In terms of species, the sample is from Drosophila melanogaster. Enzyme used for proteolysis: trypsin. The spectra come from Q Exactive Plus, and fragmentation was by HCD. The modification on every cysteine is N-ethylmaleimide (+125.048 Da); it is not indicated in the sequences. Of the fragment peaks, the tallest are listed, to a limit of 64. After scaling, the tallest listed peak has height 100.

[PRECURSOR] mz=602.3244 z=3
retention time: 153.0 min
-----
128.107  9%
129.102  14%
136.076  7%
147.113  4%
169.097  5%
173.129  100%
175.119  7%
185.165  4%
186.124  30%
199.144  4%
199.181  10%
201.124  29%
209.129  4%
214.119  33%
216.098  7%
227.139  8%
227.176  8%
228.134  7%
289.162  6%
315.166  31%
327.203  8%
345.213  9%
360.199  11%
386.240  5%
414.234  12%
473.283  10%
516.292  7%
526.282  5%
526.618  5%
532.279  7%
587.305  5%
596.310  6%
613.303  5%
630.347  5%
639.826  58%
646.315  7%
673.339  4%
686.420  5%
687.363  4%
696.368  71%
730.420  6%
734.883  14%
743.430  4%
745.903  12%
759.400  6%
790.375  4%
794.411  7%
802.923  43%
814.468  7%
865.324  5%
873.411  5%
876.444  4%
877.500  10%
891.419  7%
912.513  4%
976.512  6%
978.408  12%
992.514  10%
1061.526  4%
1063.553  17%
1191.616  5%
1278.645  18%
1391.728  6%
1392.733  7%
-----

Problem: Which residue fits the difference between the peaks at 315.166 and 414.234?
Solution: Difference 99.068, in line with valine (V) (residue mass 99.068).

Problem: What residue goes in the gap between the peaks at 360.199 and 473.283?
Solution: The two peaks differ by 113.084; this matches leucine or isoleucine (L/I), residue mass 113.084.

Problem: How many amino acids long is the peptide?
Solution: 17 residues long.

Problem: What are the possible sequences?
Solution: TVNVISQADFEKLAGGR (confidence 99%)

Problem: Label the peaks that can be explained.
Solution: a2 at 173.129, y13++ at 696.368, y12++ at 639.826, y15++ at 802.923, int VN at 214.119, b3 at 315.166, int VN-CO at 186.124, b2 at 201.124, y12 at 1278.645, y10 at 1063.553, b4 at 414.234, y14++ at 745.903, y4 at 360.199, y5 at 473.283, y9 at 992.514, int NVI at 327.203, y1 at 175.119, y10++ at 532.279, y15-NH3++ at 794.411, int SQ at 216.098, y13 M+1 at 1392.733, y13 at 1391.728, y7 at 730.420, y11++ at 596.310, y3 at 289.162, a4 at 386.240, y11-H2O++ at 587.305, y11 at 1191.616, y13-H2O++ at 687.363

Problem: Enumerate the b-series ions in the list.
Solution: b2, b3 and b4.

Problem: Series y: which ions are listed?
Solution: y1, y3, y4, y5, y7, y9, y10, y11, y12, y13, y14 and y15.

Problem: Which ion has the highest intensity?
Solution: For m/z 173.129, the assignment is a2: the first 2 residues (TV), charge 1+, minus CO.